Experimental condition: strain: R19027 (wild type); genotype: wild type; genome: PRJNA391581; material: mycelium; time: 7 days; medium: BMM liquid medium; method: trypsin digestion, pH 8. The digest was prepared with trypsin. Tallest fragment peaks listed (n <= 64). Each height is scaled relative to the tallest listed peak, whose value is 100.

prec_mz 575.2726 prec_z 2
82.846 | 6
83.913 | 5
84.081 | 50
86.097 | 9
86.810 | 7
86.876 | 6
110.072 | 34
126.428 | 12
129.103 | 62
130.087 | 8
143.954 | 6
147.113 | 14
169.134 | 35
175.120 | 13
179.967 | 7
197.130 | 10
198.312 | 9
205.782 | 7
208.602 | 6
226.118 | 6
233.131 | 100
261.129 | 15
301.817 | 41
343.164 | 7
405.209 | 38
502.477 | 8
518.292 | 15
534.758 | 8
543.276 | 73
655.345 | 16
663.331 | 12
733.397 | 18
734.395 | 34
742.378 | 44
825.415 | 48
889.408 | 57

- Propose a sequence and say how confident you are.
  M(ox)IM(ox)SHLGSNK - very high

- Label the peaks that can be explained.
    147.113 y1 +K
  405.209 y4 +GSN
  518.292 y5 +L
  655.345 y6 +H
  742.378 y7 +S
  261.129 b2 +M(ox)I
  889.408 b8
  129.103 y1-H2O
  130.087 y1-NH3
  825.415 y8-CH4SO
  197.130 b2-CH4SO
  233.131 a2
  543.276 parent-CH4SO++
  84.081 immonium K-NH3
  86.097 immonium L/I
  110.072 immonium H

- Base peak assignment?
  Peak m/z 233.131 -> a2: the first 2 residues (MI), charge 1+, minus CO.

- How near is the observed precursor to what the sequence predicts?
  Referenced to the computed m/z of 575.2732, the error is -1.0 ppm.

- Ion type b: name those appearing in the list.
  b2 and b8.

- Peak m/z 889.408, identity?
  At m/z 889.408 the ion is b8, which denotes the first 8 residues (MIMSHLGS), charge 1+.